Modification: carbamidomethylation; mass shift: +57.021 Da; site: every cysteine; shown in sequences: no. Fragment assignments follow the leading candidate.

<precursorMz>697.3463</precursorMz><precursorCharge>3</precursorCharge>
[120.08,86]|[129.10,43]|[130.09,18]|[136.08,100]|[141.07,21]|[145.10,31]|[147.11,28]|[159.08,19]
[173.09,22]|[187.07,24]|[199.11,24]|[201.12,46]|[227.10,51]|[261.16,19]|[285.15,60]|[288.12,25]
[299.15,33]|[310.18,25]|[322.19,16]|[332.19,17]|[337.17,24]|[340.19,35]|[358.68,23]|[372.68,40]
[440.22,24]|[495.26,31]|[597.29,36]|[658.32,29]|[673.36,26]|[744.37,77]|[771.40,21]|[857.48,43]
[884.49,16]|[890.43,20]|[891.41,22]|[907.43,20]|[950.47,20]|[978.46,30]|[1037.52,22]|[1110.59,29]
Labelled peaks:
- 136.08: imm(Y)
- 129.10: y(1)-H2O
- 857.48: y(7)
- 145.10: a(2)
- 147.11: y(1)
- 673.36: y(5)
- 310.18: y(2)
- 288.12: b(3)
- 173.09: b(2)
- 950.47: y(19)-H2O++
- 130.09: y(1)-NH3
Peptide: TADAAGDGTTTATVLAYSIYK
Posterior probability: 0.90
Elemental formula: C91H144N22O34 | Precursor mass error: -2.1 ppm | Share of listed intensity explained: 29% | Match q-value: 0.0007 | From protein: Chaperonin GroEL (groEL, A0AAI8QI73) | Residues: 80-100 | Organism: Helicobacter cinaedi | Observed mass: 2089.017 Da | Order not fixed by the main ion series: T1-A2, A4-V14, L15-A16, Y17-I19

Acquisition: Taxonomy: Helicobacter cinaedi CCUG 18818 = ATCC BAA-847. Experimental condition: strain: ATCC BAA-847. enzyme=trypsin. Measurements were performed with Q Exactive HF as the instrument.